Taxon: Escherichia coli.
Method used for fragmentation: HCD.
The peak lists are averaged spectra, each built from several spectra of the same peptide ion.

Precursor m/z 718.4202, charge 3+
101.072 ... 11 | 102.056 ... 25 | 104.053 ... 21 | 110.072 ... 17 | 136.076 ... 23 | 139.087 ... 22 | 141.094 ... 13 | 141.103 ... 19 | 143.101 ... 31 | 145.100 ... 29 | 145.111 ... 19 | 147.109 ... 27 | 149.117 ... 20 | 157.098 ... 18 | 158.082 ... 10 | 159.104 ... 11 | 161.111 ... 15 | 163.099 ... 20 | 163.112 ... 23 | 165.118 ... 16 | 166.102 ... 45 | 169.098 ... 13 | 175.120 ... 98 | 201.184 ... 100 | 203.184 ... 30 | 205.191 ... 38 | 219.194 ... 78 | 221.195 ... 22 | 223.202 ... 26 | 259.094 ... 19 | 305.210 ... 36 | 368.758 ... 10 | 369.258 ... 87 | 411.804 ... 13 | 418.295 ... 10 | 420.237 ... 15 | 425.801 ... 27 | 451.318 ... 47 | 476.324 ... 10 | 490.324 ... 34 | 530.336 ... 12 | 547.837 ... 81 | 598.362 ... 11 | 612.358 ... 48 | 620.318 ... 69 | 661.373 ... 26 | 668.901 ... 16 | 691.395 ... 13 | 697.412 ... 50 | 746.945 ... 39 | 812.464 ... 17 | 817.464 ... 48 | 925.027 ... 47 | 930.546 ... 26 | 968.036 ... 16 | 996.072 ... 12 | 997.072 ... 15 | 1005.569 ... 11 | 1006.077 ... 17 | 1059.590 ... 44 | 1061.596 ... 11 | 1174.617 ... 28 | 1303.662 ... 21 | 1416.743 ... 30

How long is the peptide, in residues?
Peptide length = 13 residues.

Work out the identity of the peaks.
175.12	y1
530.34	y4
661.37	y5
817.46	y7
930.55	y8
1059.59	y9
1174.62	y10
1303.66	y11
1416.74	y12
369.26	b1^2+
425.80	b2^2+
490.32	b3^2+
547.84	b4^2+
612.36	b5^2+
668.90	b6^2+
697.41	b7^2+
746.95	b8^2+
812.46	b9^2+
157.10	internal GV
102.06	imm(E)
104.05	imm(M)
305.21	cleaved tag

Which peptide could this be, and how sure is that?
(itraq8)-K(itraq8)LEDELGVMLLER [very strong]

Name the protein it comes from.
DNA-binding transcriptional dual regulator OxyR (oxyR, P0ACQ4), residues 38 to 50.

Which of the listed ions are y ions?
y1, y4, y5, y7, y8, y9, y10, y11 and y12.

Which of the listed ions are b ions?
b1, b2, b3, b4, b5, b6, b7, b8 and b9.

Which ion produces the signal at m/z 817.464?
m/z 817.464 represents y7, namely the last 7 residues (GVMLLER), charge 1+.